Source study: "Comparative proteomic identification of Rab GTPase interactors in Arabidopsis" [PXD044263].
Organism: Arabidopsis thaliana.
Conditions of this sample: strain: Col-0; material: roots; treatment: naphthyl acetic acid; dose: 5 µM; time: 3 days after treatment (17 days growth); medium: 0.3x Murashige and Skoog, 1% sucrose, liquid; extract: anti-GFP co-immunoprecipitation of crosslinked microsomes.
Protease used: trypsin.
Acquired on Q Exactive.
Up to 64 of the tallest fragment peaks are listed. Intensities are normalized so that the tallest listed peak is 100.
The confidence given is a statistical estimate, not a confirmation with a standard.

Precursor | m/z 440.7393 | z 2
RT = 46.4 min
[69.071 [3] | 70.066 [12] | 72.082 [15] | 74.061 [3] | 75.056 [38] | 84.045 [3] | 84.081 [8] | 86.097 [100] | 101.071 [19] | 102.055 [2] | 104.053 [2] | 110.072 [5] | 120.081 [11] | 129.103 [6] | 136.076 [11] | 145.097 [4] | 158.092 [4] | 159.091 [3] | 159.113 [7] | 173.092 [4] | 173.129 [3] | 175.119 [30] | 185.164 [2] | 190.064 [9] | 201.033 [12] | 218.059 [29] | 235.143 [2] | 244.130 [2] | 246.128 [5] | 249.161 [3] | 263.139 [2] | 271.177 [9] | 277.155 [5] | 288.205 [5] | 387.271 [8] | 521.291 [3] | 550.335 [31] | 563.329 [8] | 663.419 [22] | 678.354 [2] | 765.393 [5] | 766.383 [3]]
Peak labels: 175.119 y1 +R; 288.205 y2 +L; 387.271 y3 +V; 550.335 y4 +Y; 663.419 y5 +I; 218.059 b2 +GC[Carbamidomethyl]; 158.092 y1-NH3; 271.177 y2-NH3; 190.064 a2; 235.143 int(YV-CO); 249.161 int(IY-CO); 263.139 int(YV); 277.155 int(IY); 72.082 imm. V; 86.097 imm. L/I; 136.076 imm. Y
Best match: GC[Carbamidomethyl]IYVLR (near certain, 99%)
Formula: C39H65N11O10S
Theoretical neutral mass: 879.4637 Da
Mass error: +0.4 ppm
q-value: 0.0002
Observed mass: 879.464 Da